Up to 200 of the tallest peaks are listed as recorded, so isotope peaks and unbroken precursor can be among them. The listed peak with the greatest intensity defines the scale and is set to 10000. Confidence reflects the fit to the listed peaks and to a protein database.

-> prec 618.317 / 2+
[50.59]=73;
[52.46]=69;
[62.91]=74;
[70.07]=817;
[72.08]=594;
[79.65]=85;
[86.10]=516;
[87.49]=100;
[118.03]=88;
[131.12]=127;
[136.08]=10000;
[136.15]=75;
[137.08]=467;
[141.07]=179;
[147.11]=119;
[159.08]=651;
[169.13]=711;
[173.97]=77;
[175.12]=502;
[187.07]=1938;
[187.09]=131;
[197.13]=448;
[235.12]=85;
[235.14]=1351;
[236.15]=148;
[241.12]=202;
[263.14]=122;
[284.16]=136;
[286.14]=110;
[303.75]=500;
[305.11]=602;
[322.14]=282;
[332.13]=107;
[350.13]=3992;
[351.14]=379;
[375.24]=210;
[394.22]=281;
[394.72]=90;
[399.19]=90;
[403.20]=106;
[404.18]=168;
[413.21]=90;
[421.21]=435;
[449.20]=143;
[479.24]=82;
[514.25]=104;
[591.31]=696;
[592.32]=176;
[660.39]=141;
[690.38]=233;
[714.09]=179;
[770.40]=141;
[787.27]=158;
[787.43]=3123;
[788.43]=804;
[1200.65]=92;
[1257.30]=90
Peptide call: GEYVPVSETVR (0.99)
Calculated monoisotopic mass: 1234.6194 Da
Explained intensity: 87%
Species: Fructobacillus tropaeoli
Measured neutral mass: 1234.619 Da
Order not shown by the fragments: G1-E2, S7-E8, T9-V10
Fragment annotation:
P immonium	70.07
V immonium	72.08
Y immonium	136.08
Y immonium 13C	137.08
a2	159.08
internal VP-CO	169.13
y1	175.12
b2	187.07
internal VP	197.13
internal YV-CO	235.14
internal YV-CO 13C	236.15
internal YV	263.14
internal PVS	284.16
a3	322.14
b3-H2O	332.13
b3	350.13
b3 13C	351.14
y3	375.24
y7 2+	394.22
y7 2+ 13C	394.72
internal PVSE	413.21
a4	421.21
b4	449.20
internal PVSET	514.25
y5	591.31
y5 13C	592.32
y6	690.38
y7-NH3	770.40
y7	787.43
y7 13C	788.43

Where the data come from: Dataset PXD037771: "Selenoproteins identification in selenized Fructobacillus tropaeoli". The specimen is from Fructobacillus tropaeoli. Proteolytic enzyme: trypsin. Spectra were recorded on Q Exactive HF using HCD fragmentation.